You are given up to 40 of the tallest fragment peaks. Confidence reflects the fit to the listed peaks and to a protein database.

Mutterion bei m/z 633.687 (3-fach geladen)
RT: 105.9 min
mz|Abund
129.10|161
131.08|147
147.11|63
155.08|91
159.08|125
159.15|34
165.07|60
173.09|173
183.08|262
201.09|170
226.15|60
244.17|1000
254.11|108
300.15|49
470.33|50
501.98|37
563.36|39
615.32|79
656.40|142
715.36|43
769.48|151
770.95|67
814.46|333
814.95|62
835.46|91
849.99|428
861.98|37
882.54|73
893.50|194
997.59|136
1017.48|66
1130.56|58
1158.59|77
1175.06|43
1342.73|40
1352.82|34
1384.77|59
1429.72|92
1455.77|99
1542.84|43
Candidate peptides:
1. [+42.0106]-ASASSTNLKDILADLIPK, near certain
Mods: acetylation on the N-terminus | Chemical formula: C83H143N21O29 | Calculated mass: 1898.0361 Da | Matched intensity: 81% | Cleavages seen: 12 of 17 | Source protein: Citrate synthase, mitochondrial (CS, O75390) | Species: Homo sapiens | Stretches of unproven order: S5-T6, N7-K9, A13-D14
Ions assigned:
* 129.10 = y1-H2O
* 131.08 = SA-CO internal
* 147.11 = y1
* 159.08 = SA internal
* 173.09 = a2
* 183.08 = b2-H2O
* 201.09 = b2
* 226.15 = y2-H2O
* 244.17 = y2
* 254.11 = b3-H2O
* 300.15 = LAD internal
* 470.33 = y4
* 656.40 = y6
* 715.36 = b14 2+
* 769.48 = y7
* 770.95 = y14 2+
* 814.46 = y15 2+
* 849.99 = y16 2+
* 893.50 = y17 2+
* 997.59 = y9
* 1017.48 = b10
* 1130.56 = b11
* 1352.82 = y12
* 1429.72 = b14

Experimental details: The sample comes from Homo sapiens. Peptides were fragmented with HCD.